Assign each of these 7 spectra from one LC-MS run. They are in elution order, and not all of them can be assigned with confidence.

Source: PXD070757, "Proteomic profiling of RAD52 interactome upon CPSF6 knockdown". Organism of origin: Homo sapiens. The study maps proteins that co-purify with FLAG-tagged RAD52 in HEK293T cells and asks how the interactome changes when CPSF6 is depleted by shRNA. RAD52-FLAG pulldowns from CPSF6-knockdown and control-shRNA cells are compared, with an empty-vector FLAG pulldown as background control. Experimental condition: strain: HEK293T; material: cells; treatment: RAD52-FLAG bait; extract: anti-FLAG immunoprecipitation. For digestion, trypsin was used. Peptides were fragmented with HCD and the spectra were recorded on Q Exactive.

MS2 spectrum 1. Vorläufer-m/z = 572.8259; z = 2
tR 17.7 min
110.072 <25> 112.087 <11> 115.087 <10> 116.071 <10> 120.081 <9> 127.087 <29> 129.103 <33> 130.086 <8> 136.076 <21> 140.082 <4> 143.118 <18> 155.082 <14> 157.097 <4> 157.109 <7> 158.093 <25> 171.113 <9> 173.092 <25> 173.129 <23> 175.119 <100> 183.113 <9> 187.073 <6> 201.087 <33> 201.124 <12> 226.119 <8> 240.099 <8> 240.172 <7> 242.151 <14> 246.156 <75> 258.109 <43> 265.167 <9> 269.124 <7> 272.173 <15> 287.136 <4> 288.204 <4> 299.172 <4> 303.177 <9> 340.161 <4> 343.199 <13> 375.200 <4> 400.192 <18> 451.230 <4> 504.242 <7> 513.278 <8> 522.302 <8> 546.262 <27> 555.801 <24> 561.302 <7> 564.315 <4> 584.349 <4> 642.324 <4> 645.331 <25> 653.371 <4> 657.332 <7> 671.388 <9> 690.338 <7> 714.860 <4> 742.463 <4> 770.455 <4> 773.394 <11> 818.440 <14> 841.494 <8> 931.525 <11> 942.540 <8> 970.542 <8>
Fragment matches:
mz,ion
175.119,y(1)
158.093,y(1)-NH3
818.440,y(8)
112.087,imm. R-NH3
931.525,y(9)
671.388,b(6)
841.494,b(8)
942.540,a(9)
970.542,b(9)
561.302,y(5)
157.109,y(1)-H2O
287.136,y(2)-NH3
770.455,b(7)
653.371,b(6)-H2O
742.463,a(7)
584.349,b(5)
375.200,y(3)
564.315,parent-NH3++
Sequence: [Carbamidomethyl]-RISAVSVAER, probability 0.65; or none of these, probability 0.35

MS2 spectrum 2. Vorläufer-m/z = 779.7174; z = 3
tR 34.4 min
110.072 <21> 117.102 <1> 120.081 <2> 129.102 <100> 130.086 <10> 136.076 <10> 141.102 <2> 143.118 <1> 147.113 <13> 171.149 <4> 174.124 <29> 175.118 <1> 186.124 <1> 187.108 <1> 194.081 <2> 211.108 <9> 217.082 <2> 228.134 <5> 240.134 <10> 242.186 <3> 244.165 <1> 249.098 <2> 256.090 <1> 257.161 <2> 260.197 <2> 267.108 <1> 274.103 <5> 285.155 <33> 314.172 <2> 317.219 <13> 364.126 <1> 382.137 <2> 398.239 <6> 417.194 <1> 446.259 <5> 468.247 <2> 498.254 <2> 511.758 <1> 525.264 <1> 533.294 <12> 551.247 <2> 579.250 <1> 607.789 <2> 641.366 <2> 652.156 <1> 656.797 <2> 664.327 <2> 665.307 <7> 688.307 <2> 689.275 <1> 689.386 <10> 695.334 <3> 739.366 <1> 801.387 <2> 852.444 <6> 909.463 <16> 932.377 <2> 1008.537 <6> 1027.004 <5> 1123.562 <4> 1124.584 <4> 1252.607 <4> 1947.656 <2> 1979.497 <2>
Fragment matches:
mz,ion
129.102,a(1)
285.155,b(2)
110.072,imm. H
909.463,y(9)
317.219,y(3)
147.113,y(1)
533.294,y(5)
130.086,y(1)-NH3
689.386,y(7)
136.076,imm. Y
665.307,b(11)++
1008.537,y(10)
398.239,b(3)
852.444,y(8)
446.259,y(4)
1027.004,y(19)++
274.103,internal SEG
1123.562,y(11)
1252.607,y(12)
242.186,y(2)-H2O
695.334,y(13)++
260.197,y(2)
217.082,internal SE
656.797,b(11)-NH3++
607.789,b(10)++
641.366,b(5)
257.161,a(2)
382.137,internal HED
249.098,internal HE-H2O
364.126,internal HED-H2O
267.108,internal HE
187.108,internal VS
Sequence: [Carbamidomethyl]-VQLKDGSYHEDVGYGVSEGLK, probability 0.70; or none of these, probability 0.30

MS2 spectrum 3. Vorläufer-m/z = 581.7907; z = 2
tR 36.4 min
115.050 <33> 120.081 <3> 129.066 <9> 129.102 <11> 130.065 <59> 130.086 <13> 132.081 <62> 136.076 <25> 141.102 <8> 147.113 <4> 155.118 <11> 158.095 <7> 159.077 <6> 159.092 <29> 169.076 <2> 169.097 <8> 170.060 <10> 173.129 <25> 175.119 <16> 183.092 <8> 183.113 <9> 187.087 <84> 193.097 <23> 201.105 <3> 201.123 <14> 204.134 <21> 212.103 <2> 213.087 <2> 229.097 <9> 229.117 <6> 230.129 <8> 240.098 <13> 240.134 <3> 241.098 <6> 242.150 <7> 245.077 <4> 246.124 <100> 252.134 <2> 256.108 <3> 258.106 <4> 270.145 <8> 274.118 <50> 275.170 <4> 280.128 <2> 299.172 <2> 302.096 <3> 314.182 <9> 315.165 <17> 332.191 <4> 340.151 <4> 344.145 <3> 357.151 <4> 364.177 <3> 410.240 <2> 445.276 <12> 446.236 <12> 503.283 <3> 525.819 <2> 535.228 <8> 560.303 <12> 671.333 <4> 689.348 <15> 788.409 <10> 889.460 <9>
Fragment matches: nothing assigned
Sequence: unassigned

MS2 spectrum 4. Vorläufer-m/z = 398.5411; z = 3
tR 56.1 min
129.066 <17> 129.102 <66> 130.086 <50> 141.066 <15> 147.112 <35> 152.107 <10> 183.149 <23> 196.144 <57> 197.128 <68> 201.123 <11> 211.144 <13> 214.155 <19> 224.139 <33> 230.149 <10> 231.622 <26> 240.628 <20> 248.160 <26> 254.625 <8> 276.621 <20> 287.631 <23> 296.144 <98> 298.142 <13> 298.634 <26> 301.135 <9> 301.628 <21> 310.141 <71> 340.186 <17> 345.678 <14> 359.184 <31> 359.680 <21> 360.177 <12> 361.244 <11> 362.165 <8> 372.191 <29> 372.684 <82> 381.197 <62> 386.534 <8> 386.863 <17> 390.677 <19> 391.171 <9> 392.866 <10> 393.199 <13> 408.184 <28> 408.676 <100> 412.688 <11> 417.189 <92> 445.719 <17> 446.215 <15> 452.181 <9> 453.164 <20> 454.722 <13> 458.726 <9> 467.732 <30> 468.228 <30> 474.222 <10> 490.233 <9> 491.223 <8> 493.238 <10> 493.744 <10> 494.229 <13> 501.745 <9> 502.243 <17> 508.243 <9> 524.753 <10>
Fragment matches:
mz,ion
129.102,y(1)-H2O
130.086,y(1)-NH3
147.112,y(1)
224.139,b(2)-H2O
468.228,y(8)-NH3++
467.732,y(8)-H2O++
248.160,y(2)
214.155,a(2)
393.199,parent-NH3+++ isotope
361.244,y(3)
392.866,parent-NH3+++
230.149,y(2)-H2O
Sequence: QLPLEVDLTK and a calcium ion in place of two protons (+37.947 Da), position not fixed by the fragments, probability 0.30; or none of these, probability 0.70

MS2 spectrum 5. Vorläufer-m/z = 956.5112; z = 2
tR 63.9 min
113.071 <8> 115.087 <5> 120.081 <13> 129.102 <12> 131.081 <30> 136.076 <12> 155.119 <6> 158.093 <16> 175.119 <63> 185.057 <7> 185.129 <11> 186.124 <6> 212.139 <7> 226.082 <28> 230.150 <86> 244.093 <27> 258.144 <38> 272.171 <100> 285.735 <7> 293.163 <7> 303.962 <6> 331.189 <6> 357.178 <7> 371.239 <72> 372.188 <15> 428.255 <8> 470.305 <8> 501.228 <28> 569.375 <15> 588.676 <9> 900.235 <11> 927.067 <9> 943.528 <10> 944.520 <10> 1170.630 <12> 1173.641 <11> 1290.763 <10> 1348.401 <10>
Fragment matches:
mz,ion
272.171,y(2)
230.150,a(2)
371.239,y(3)
175.119,y(1)
258.144,b(2)
131.081,a(1)
226.082,internal NE-H2O
501.228,b(4)
244.093,internal NE
158.093,y(1)-NH3
569.375,y(5)
372.188,b(3)
1170.630,y(11)
943.528,y(9)
470.305,y(4)
357.178,internal NEL
Sequence: [Carbamidomethyl]-TVNELQNLSSAEVVVPR, probability 0.70; or none of these, probability 0.30

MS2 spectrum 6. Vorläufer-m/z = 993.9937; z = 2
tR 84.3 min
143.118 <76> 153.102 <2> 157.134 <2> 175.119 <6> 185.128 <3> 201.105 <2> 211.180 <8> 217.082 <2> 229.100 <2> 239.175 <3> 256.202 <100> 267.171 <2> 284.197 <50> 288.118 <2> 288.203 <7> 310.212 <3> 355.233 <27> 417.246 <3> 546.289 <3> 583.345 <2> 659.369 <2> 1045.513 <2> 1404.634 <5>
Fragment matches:
mz,ion
256.202,a(2)
143.118,a(1)
284.197,b(2)
355.233,b(3)
288.203,y(2)
175.119,y(1)
546.289,y(4)
185.128,internal LA
417.246,y(3)
157.134,internal LA-CO
229.100,internal PM
201.105,internal PM-CO
659.369,y(5)
583.345,b(5)
1045.513,y(8)
Sequence: [Carbamidomethyl]-LLALDPMMEQEIEEIR, probability 0.70; or none of these, probability 0.30

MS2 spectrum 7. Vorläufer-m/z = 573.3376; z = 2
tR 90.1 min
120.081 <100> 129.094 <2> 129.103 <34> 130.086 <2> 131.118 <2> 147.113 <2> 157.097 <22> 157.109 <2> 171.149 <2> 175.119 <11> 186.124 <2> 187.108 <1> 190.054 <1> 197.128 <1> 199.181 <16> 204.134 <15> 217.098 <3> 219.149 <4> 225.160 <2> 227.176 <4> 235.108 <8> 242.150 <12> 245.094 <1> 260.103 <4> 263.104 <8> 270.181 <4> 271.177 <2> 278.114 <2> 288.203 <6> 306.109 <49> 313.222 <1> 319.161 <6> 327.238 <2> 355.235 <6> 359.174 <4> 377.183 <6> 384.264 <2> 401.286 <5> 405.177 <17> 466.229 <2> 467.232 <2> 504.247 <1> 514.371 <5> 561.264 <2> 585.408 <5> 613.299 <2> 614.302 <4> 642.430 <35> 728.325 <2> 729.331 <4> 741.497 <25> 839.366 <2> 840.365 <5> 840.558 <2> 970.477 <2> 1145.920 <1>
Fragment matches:
mz,ion
120.081,imm. F
306.109,b(2)
642.430,y(6)
129.103,internal VG-CO
741.497,y(7)
157.097,internal VG
405.177,b(3)
199.181,internal LI-CO
242.150,internal GAL
175.119,y(1)
377.183,a(3)
288.203,y(2)
355.235,internal GALI
585.408,y(5)
401.286,y(3)
514.371,y(4)
227.176,internal LI
271.177,y(2)-NH3
278.114,a(2)
157.109,y(1)-H2O
384.264,y(3)-NH3
561.264,b(5)
504.247,b(4)
Sequence: [Carbamyl]-DFVVGALILR, probability 0.85; or none of these, probability 0.15
Mods: carbamylation on the N-terminus
Matched intensity: 78%
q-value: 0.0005
Protein: Zinc finger CCHC domain-containing protein 3 (ZCCHC3, Q9NUD5)
Species: Homo sapiens